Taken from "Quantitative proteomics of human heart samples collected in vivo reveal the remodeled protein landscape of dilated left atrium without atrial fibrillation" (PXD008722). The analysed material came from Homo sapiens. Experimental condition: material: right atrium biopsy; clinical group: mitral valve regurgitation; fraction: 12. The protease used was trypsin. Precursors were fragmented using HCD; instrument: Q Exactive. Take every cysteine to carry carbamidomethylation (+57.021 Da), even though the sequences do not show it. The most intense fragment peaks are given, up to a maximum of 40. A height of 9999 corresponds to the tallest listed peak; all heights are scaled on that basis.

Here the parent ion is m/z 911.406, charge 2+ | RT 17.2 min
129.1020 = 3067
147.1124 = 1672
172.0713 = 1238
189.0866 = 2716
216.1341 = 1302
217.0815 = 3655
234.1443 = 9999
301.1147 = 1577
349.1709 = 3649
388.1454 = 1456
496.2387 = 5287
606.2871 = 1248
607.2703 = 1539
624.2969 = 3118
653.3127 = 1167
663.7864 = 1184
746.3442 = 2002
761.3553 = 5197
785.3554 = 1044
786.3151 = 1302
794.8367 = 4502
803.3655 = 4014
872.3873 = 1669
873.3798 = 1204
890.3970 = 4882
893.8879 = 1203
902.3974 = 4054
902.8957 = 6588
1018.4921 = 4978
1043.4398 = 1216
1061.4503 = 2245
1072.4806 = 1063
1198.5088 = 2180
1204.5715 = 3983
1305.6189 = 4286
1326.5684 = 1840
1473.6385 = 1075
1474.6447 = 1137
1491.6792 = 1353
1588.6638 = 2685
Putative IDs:
- SENGETWKEHQFDSK (prob. 0.99)
Modified residues: none; Formula: C78H112N22O29; Theoretical neutral mass: 1820.7966 Da; Bonds covered: 13 of 14; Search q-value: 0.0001; Source protein: Ankyrin-3 (ANK3, Q12955); Protein positions: 1082-1096; Species: Homo sapiens
Explained peaks: y2 234.1443, prec-NH3 2+ 902.8957, y4 496.2387, y6 761.3553, y8 1018.4921, y7 890.3970, b13 2+ 794.8367, y10 1305.6189, prec-H2O 2+ 902.3974, y13 2+ 803.3655, y9 1204.5715, b2 217.0815, y3 349.1709, y5 624.2969, y1-H2O 129.1020, a2 189.0866, b13 1588.6638, b9 1061.4503, b10 1198.5088, y12 2+ 746.3442, b11 1326.5684, y1 147.1124, y7-H2O 872.3873, internal ENG 301.1147, y5-NH3 607.2703, b4 388.1454, y12 1491.6792, y2-H2O 216.1341, y5-H2O 606.2871, internal NG 172.0713, b9-H2O 1043.4398, b11 2+ 663.7864, y10 2+ 653.3127, y12-NH3 1474.6447, b12 1473.6385